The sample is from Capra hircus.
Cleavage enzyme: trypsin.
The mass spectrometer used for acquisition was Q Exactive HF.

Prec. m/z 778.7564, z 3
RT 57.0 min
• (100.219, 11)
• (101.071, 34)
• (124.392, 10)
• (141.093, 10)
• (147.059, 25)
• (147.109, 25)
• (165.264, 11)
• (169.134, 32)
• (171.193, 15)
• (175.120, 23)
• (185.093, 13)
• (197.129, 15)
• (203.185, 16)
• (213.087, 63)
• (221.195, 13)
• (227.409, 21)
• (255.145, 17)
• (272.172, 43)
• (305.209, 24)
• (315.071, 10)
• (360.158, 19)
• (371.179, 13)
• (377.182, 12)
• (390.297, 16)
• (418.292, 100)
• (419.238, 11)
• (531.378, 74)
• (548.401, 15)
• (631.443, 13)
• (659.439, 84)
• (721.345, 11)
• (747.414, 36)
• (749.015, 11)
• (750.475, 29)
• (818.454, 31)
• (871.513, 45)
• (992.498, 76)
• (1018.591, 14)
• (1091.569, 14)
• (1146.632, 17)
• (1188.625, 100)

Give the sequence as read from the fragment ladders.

In neutral form, the 3+ precursor at m/z 778.7564 has a mass of 2333.247 Da.

y series, C-terminal residue first, counted from water plus a proton (19.018):
y1 175.120: +156.102 = R
y2 272.172: +97.052 = P
y3 419.238: +147.066 = F
y ion 747.414: +328.176 = an unresolved gap
y ion 818.454: +71.040 = A
y ion 992.498: +174.044 = an unresolved gap
y ion 1091.569: +99.071 = V
y ion 1188.625: +97.056 = P
Delta (MH+ - last y): 1145.63 = an unresolved gap

b ladder as read from the N-terminus, with a proton (1.007) as the base:
b1 418.292: +417.285 = L/I with the terminal +304.21
b2 531.378: +113.086 = L/I
b3 659.439: +128.061 = Q
b5 871.513: +212.074 = tentatively D + P, order unknown
b6 1018.591: +147.078 = F
b7 1146.632: +128.041 = Q

Putting the steps together: [iTRAQ8plex]-LLQ[212.074]FQPV[174.044]A[328.176]FPR. This is not a full sequence. Read L as L or I.

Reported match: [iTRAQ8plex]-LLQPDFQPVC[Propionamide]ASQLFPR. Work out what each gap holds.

The gap of 212.074 is PD, calculated 212.080.
The gap of 174.044 is C[Propionamide], calculated 174.046.
The gap of 328.176 is SQL, calculated 328.175.
Peptide mass: 2333.251 Da (calculated).

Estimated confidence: probable
Marked peaks:
- imm Q, 101.071
- int(PV-CO), 169.134
- y1, 175.120
- int(PD-CO), 185.093
- int(PV), 197.129
- int(PD), 213.087
- y2-NH3, 255.145
- y2, 272.172
- int(PDF), 360.158
- a1, 390.297
- b1, 418.292
- y3, 419.238
- b2, 531.378
- a3, 631.443
- b3, 659.439
- y6, 747.414
- y7, 818.454
- b5, 871.513
- y8, 992.498
- b6, 1018.591
- y9, 1091.569
- b7, 1146.632
- y10, 1188.625